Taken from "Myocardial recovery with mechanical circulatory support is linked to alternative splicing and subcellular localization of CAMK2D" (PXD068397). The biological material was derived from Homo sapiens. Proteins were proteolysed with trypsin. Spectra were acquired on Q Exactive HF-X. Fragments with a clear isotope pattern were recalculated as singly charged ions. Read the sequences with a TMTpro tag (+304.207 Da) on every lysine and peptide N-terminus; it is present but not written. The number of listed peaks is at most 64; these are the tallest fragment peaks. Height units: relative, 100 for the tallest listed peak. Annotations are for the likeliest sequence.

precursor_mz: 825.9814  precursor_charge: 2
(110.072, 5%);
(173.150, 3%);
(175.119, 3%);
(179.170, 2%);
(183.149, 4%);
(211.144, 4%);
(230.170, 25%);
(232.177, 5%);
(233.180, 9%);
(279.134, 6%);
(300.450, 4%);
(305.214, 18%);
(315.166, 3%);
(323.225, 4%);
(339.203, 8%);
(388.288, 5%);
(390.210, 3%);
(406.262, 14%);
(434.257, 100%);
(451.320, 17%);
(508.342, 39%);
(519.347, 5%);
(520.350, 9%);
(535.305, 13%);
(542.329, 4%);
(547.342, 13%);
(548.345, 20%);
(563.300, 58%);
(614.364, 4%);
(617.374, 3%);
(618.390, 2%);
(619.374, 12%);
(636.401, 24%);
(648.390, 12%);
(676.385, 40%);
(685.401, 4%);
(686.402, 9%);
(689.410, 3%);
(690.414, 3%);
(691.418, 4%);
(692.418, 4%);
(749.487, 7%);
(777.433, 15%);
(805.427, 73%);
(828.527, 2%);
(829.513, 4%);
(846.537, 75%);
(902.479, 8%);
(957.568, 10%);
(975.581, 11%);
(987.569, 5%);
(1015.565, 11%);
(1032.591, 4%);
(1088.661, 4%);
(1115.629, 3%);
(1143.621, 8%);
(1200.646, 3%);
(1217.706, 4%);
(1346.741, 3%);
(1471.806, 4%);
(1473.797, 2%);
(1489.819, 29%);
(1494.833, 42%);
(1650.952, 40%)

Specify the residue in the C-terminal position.
K (lysine).

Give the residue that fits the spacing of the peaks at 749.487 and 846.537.
With a residue mass of 97.053, proline (P) matches the gap of 97.050.

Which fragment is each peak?
451.320 = y1, 508.342 = y2, 636.401 = y3, 749.487 = y4, 846.537 = y5, 975.581 = y6, 1088.661 = y7, 1217.706 = y8, 434.257 = b1, 563.300 = b2, 676.385 = b3, 805.427 = b4, 902.479 = b5, 1015.565 = b6, 1143.621 = b7, 1200.646 = b8, 618.390 = y3-H2O, 619.374 = y3-NH3, 829.513 = y5-NH3, 957.568 = y6-H2O, 406.262 = a1, 535.305 = a2, 648.390 = a3, 777.433 = a4, 987.569 = a6, 1115.629 = a7, 1650.952 = parent, 183.149 = int PL-CO, 211.144 = int PL, 339.203 = int PLQ, 305.214 = cleaved tag

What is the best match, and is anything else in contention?
* EEIEPLQGK, probability 0.99

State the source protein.
Dystonin (DST, Q03001), residues 5330 to 5338.

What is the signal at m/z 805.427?
That peak, m/z 805.427, is b4: the first 4 residues (EEIE), charge 1+.

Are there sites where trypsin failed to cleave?
It has none.

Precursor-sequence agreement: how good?
The error is -0.2 ppm, given a calculated m/z of 825.9815.